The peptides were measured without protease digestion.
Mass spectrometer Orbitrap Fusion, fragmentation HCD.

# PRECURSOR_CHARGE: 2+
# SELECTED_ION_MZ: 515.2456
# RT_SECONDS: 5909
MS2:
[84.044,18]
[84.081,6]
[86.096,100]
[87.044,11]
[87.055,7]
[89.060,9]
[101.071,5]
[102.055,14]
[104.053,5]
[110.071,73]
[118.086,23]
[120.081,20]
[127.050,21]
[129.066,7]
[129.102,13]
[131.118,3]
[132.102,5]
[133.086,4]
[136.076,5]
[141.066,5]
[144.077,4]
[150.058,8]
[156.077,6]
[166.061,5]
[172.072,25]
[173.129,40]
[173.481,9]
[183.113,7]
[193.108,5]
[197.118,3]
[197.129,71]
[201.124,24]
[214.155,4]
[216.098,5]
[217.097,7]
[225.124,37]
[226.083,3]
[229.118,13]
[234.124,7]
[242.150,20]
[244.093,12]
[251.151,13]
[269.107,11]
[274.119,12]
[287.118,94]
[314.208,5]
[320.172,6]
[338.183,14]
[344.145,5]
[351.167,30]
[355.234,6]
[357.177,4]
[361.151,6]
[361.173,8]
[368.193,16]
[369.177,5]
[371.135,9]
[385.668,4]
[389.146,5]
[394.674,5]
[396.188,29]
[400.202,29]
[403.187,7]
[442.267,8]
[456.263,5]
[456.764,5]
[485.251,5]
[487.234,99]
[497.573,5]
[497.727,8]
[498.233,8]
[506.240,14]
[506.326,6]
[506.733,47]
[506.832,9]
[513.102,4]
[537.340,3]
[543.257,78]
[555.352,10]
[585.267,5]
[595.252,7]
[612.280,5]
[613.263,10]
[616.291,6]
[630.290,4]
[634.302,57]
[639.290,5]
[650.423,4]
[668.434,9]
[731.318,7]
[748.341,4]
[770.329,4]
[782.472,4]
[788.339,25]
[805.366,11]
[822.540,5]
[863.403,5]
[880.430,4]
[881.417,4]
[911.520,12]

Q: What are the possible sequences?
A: (pyro)-QLGNFSIHM (very high, 99%)

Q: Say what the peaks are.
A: 84.044 (a1), 86.096 (immonium L/I), 87.055 (immonium N), 101.071 (immonium Q), 104.053 (immonium M), 110.071 (immonium H), 120.081 (immonium F), 144.077 (int(GN-CO)), 150.058 (y1), 172.072 (int(GN)), 197.129 (a2), 225.124 (b2), 251.151 (int(IH)), 269.107 (y2-H2O), 287.118 (y2), 320.172 (int(SIH-H2O)), 338.183 (int(SIH)), 368.193 (a4), 394.674 (y7-NH3 2+), 396.188 (b4), 400.202 (y3), 403.187 (y7 2+), 485.251 (int(FSIH)), 487.234 (y4), 506.240 (precursor-H2O 2+), 506.733 (precursor-NH3 2+), 543.257 (b5), 612.280 (b6-H2O), 613.263 (b6-NH3), 616.291 (y5-H2O), 630.290 (b6), 634.302 (y5), 731.318 (y6-NH3), 748.341 (y6), 788.339 (y7-NH3), 805.366 (y7), 863.403 (b8-NH3), 880.430 (b8)
Likely co-fragmented peptide: TVIQLLNEV/2 at m/z 514.80, with 118.086 (y1), 201.124 (b2), 314.208 (b3), 361.173 (y3), 442.267 (b4), 555.352 (b5), 668.434 (b6), 782.472 (b7), 911.520 (b8)